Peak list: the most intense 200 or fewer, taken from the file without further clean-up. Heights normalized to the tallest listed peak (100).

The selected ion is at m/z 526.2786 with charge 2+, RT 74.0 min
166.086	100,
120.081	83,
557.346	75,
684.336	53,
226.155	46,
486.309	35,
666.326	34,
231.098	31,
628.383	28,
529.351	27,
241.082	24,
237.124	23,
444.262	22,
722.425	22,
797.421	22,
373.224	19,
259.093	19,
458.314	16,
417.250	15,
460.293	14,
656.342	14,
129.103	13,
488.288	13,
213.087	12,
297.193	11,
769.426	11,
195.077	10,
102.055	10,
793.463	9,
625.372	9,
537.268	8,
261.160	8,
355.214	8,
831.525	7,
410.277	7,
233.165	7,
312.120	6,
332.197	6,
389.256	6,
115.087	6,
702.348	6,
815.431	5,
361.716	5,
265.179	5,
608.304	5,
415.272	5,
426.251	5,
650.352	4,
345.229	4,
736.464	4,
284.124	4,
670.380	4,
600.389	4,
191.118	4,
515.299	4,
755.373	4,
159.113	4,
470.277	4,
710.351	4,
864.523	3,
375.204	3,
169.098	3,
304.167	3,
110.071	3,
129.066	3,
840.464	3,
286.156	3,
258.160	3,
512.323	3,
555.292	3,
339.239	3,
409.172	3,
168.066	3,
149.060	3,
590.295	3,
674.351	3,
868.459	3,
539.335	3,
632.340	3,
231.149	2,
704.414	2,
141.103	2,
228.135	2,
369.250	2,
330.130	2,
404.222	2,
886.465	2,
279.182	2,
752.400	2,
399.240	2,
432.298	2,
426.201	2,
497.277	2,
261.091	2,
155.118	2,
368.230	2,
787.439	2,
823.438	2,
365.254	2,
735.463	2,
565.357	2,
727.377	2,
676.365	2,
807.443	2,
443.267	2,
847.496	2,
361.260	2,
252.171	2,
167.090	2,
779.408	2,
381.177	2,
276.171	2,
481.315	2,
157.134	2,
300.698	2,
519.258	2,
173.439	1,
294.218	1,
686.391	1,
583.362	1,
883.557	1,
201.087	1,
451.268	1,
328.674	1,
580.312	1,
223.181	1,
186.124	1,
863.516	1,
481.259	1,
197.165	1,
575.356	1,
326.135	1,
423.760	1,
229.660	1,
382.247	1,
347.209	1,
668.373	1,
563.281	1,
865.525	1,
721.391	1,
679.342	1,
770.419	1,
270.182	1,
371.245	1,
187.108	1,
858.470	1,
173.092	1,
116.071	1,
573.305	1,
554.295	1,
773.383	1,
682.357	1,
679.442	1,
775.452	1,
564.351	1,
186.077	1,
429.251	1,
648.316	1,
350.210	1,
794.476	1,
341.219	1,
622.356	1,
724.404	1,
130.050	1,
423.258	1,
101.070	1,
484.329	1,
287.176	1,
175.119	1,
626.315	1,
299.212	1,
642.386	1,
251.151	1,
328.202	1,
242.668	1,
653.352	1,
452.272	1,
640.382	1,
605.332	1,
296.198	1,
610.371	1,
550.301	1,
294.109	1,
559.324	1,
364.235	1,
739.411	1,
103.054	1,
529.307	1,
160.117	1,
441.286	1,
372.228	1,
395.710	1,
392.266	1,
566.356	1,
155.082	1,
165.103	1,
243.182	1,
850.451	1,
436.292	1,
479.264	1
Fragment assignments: y1 at 166.086; y2 at 237.124; y3 at 350.210; y4 at 497.277; y5 at 625.372; y6 at 722.425; y6^2+ at 361.716; y7 at 793.463; b2 at 259.093; b3 at 330.130; b6 at 702.348; b7 at 815.431; b8 at 886.465; y3-H2O at 332.197; y4-H2O at 479.264; b2-H2O at 241.082; b3-H2O at 312.120; b4-H2O at 409.172; b5-H2O at 537.268; b6-H2O at 684.336; b7-H2O at 797.421; b8-H2O at 868.459; a1 at 102.055; a2 at 231.098; a6 at 674.351; a7 at 787.439; a8 at 858.470; int AP-CO at 141.103; int AP at 169.098; int EA-CO at 173.092; int EA at 201.087; int PK at 226.155; int FL-CO at 233.165; int FL at 261.160; int KF at 276.171; int APK at 297.193; int PKF at 373.224; int KFL at 389.256; int APKF at 444.262; int KFLA at 460.293; int PKFL at 486.309; int PKFLA at 557.346; immonium F at 120.081; y1 iso1 at 167.090
Sequences that fit: {"EEAPKFLAF": "firm, 99%"}
Precursor error: +3.8 ppm; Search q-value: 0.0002; Source protein: Trafficking protein particle complex subunit 6A (TRAPPC6A, O75865); Protein positions: 114-122; Taxon: Homo sapiens; Precursor neutral mass: 1050.543 Da; Order not shown by the fragments: none

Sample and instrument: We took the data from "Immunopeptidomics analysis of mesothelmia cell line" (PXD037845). Sample from Homo sapiens. The peptides under study were measured in the absence of a protease digestion step. Acquired on Orbitrap Fusion.